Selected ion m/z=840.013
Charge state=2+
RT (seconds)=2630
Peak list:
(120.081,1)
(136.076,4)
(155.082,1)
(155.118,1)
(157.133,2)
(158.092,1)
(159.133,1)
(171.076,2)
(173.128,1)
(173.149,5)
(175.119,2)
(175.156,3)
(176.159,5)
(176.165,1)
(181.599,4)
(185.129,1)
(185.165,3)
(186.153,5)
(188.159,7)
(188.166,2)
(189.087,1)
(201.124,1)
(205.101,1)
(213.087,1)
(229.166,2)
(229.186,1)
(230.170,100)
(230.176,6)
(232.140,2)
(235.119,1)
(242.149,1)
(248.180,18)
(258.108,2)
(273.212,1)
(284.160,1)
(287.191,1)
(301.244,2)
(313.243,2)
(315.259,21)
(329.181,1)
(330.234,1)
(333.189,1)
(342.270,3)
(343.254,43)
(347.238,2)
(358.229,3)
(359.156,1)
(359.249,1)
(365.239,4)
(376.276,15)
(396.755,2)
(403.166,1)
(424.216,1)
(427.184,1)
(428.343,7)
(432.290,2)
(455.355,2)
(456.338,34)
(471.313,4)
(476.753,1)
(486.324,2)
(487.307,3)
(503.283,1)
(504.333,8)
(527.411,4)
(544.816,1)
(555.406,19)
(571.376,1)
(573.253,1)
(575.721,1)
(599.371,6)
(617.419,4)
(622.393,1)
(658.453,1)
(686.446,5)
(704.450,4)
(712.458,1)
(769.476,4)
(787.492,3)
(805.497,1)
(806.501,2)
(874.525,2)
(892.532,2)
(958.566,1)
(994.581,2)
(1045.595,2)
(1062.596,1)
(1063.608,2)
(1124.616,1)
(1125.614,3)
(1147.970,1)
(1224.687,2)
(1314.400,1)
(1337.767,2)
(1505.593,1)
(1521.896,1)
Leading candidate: (+229.16)-LLVMTSTSLQK(+229.16) 0.99
Molecular formula: C69[13C]8H137N15[15N]2O21S
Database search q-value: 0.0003
Measured neutral mass: 1678.011 Da
Fragment ions: 376.276 = y1, 504.333 = y2, 617.419 = y3, 704.450 = y4, 805.497 = y5, 892.532 = y6, 1124.616 = y8, 343.254 = b1, 456.338 = b2, 555.406 = b3, 686.446 = b4, 787.492 = b5, 874.525 = b6, 1062.596 = b8, 359.249 = y1-NH3, 486.324 = y2-H2O, 487.307 = y2-NH3, 315.259 = a1, 428.343 = a2, 527.411 = a3, 658.453 = a4, 171.076 = TS-H2O internal, 173.128 = SL-CO internal, 189.087 = TS internal, 201.124 = SL internal, 242.149 = LQ internal, 329.181 = SLQ internal, 230.170 = intact tag, 1063.608 = b8 13C

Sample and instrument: Organism: Rattus norvegicus. The sample: material: whole brain. Digestion protease: trypsin. Which instrument and fragmentation? Orbitrap Fusion and HCD.